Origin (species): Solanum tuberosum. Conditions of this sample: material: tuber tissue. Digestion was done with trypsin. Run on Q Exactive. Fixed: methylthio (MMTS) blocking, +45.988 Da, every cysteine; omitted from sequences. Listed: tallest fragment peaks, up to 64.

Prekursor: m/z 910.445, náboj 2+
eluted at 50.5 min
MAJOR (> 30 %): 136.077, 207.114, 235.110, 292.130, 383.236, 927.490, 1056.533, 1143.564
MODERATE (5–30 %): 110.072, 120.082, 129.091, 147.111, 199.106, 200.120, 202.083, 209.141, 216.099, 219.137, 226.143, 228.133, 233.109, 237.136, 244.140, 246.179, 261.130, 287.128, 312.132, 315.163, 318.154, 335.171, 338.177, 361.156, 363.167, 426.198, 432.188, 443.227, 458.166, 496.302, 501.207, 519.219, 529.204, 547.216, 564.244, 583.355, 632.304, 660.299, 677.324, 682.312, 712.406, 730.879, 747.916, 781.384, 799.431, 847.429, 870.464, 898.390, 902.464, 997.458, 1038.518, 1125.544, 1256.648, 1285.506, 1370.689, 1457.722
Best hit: YAGASNLSEGASESLHVK
Match probability: 0.99
Other possibilities: nothing close
Formula: C77H122N22O29 | Calculated mass: 1818.8748 Da | Explained intensity: 68% | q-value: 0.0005 | Order not fixed by the main ion series: Y1-A2, S14-L15
Ion assignments:
m/z 110.07: immonium H
m/z 136.08: immonium Y
m/z 147.11: y_1
m/z 202.08: int SN
m/z 207.11: a_2
m/z 209.14: int HV-CO
m/z 216.10: int GAS
m/z 228.13: int NL
m/z 235.11: b_2
m/z 237.14: int HV
m/z 246.18: y_2
m/z 292.13: b_3
m/z 315.16: int SNL
m/z 335.17: a_4
m/z 363.17: b_4
m/z 383.24: y_3
m/z 432.19: b_5-H2O
m/z 547.22: b_6-NH3
m/z 564.24: b_6
m/z 583.36: y_5
m/z 660.30: b_7-NH3
m/z 677.32: b_7
m/z 712.41: y_6
m/z 799.43: y_7
m/z 870.46: y_8
m/z 927.49: y_9
m/z 1038.52: y_10-H2O
m/z 1056.53: y_10
m/z 1125.54: y_11-H2O
m/z 1143.56: y_11
m/z 1256.65: y_12
m/z 1370.69: y_13
m/z 1457.72: y_14